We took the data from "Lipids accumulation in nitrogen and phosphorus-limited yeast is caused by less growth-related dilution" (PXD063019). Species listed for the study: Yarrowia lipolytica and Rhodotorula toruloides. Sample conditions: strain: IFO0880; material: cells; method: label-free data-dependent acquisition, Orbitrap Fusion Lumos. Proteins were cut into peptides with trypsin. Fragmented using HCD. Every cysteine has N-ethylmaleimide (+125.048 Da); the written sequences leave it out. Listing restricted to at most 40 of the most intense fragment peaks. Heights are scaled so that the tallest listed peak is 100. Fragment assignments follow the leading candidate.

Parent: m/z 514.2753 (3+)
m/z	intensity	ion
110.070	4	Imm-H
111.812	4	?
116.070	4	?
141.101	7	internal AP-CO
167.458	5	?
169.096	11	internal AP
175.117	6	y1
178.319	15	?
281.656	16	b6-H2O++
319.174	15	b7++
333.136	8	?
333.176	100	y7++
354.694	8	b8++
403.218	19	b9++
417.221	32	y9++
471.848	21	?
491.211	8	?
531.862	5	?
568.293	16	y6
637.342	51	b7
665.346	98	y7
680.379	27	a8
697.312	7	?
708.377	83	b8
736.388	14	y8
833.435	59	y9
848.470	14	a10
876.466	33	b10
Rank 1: RAPPSAGAPAPGAGHAR (confidence 90%)
Chemical formula: C65H105N25O19 | Monoisotopic mass: 1539.8019 Da | Mass error: +1.4 ppm | Cleavages seen: 6 of 16 | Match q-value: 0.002